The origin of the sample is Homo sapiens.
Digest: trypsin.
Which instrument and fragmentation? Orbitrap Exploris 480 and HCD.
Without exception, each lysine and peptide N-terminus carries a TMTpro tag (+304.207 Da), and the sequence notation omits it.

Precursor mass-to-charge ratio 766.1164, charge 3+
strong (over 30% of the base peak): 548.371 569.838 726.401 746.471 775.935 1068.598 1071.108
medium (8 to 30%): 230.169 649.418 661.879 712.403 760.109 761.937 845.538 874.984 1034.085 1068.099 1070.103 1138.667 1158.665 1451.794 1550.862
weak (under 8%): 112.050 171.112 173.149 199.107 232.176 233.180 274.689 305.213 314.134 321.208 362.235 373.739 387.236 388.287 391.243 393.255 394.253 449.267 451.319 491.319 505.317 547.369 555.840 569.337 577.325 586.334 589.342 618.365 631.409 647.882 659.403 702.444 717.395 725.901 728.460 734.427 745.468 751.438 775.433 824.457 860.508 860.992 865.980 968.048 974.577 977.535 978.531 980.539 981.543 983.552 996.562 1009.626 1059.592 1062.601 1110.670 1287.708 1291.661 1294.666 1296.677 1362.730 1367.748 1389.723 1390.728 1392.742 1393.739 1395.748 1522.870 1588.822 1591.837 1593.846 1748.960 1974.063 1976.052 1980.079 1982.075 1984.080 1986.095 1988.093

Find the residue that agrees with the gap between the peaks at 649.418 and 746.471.
The gap is 97.053, which matches proline (P), residue mass 97.053.

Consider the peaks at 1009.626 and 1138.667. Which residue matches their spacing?
A difference of 129.041 is observed; it matches glutamate (E), residue mass 129.043.

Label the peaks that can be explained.
746.471 y4 | 548.371 y2 | 775.935 b9(2+) | 726.401 b8(2+) | 569.838 b5(2+) | 1158.665 y8 | 1550.862 b9 | 874.984 b11(2+) | 845.538 y5 | 1138.667 b5 | 1451.794 b8 | 661.879 b7(2+) | 760.109 p-H2O(3+) | 649.418 y3 | 505.317 b4(2+) | 451.319 y1 | 305.213 whole tag | 717.395 b8-H2O(2+) | 274.689 y2(2+) | 659.403 int(KEP) | 728.460 y4-H2O | 577.325 b3 | 1748.960 b11 | 618.365 b6(2+) | 199.107 int(PT) | 1009.626 b4 | 362.235 b1 | 171.112 int(PT-CO) | 860.508 y10(2+) | 865.980 b11-H2O(2+) | 314.134 int(EPS) | 1287.708 y9 | 824.457 b10(2+) | 631.409 y3-H2O | 1522.870 a9 | 968.048 y12(2+) | 1110.670 a5 | 974.577 y6 | 449.267 b2 | 373.739 y4(2+)

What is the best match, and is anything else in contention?
GSQKEPSEVPTPK, very strong, 99%

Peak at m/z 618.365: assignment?
The identity of the m/z 618.365 peak is b6(2+): the first 6 residues (GSQKEP), charge 2+.

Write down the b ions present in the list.
b1, b2, b3, b4, b5, b6, b7, b8, b9, b10 and b11.

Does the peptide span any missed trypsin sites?
1, namely after K4.